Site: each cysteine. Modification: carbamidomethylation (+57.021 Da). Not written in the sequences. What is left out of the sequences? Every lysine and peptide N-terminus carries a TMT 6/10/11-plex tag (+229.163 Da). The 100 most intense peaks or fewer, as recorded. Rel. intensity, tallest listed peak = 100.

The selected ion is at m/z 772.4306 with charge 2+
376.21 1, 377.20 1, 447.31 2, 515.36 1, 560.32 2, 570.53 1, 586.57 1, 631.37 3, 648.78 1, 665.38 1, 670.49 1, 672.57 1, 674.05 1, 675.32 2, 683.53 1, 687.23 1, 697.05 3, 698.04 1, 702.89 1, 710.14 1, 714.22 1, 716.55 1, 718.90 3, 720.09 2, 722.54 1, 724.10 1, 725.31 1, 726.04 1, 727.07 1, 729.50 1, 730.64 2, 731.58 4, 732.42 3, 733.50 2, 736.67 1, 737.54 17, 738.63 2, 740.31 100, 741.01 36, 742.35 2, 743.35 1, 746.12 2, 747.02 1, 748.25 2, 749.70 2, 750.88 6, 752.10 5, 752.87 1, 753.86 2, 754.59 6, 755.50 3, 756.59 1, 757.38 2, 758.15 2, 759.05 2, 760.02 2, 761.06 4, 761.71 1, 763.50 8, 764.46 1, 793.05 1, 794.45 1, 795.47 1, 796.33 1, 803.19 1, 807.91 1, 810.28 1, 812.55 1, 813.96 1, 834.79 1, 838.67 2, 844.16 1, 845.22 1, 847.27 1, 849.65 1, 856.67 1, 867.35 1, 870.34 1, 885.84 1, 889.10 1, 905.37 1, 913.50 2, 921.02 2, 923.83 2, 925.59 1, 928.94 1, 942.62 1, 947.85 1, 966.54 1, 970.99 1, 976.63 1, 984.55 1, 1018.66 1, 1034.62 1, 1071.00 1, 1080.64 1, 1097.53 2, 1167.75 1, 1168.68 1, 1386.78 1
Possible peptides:
1. M[+15.9949]SNSFTAIAK - 90%
Mods: oxidation on M1; Molecular formula: C62[13C]8H116N14[15N]2O20S; Calculated mass: 1542.8482 Da; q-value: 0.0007; Species: Homo sapiens
Marked peaks: y2 at 447.31 | y4 at 631.37 | b8 at 1097.53 | precursor-H2O++ at 763.50

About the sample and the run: The specimen is from Homo sapiens. The enzyme used for digestion was trypsin. Fragmentation by CID; spectra measured on Orbitrap Fusion. Fragment m/z values are accurate only to about 0.5.